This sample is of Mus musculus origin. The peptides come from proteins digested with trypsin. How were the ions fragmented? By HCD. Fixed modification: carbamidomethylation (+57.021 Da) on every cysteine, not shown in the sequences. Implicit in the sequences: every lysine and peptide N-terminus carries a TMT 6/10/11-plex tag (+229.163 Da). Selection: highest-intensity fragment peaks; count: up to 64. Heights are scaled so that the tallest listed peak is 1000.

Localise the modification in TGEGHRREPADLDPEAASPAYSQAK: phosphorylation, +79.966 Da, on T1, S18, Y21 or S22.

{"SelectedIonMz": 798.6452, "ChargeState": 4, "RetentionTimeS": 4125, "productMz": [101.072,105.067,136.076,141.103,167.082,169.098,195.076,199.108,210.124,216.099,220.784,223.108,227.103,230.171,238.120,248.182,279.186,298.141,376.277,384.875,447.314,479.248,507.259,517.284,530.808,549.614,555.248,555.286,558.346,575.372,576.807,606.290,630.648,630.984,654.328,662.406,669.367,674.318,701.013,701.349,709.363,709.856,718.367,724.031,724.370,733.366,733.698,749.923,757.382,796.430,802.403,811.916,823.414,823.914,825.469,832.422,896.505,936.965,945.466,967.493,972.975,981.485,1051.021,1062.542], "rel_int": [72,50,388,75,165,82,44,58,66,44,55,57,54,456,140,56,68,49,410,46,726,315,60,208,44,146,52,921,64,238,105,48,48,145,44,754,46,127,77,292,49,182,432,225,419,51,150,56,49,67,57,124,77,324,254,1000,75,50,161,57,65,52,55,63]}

The assignment to S18 agrees with y5 at 825.469 and y6 at 896.505, while the assignment to Y21 does not. S18 accounts for y4 at 662.406, y5 at 825.469 and y6 at 896.505, which S22 cannot do. Looking at b13³⁺ at 555.286, b11²⁺ at 718.367 and b13²⁺ at 832.422, the match is with S18, not with T1. The site is S18, and the peptide is written TGEGHRREPADLDPEAAS(+79.97)PAYSQAK.

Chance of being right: 99%
Peak annotations: 101.072 = imm. Q, 136.076 = imm. Y, 141.103 = internal-PA-CO, 169.098 = internal-PA, 199.108 = internal-EP-CO, 216.099 = internal-SQ, 227.103 = internal-EP, 230.171 = intact tag, 298.141 = internal-EPA, 376.277 = y1, 384.875 = b8³⁺, 447.314 = y2, 479.248 = b11³⁺, 517.284 = b3, 555.286 = b13³⁺, 558.346 = y3-NH3, 575.372 = y3, 576.807 = b8²⁺, 630.648 = b15³⁺, 654.328 = b16³⁺, 662.406 = y4, 709.363 = b11-H2O²⁺, 709.856 = b11-NH3²⁺, 718.367 = b11²⁺, 823.414 = b13-H2O²⁺, 823.914 = b13-NH3²⁺, 825.469 = y5, 832.422 = b13²⁺, 896.505 = y6, 936.965 = b15-NH3²⁺, 945.466 = b15²⁺, 1051.021 = b18-H3PO4²⁺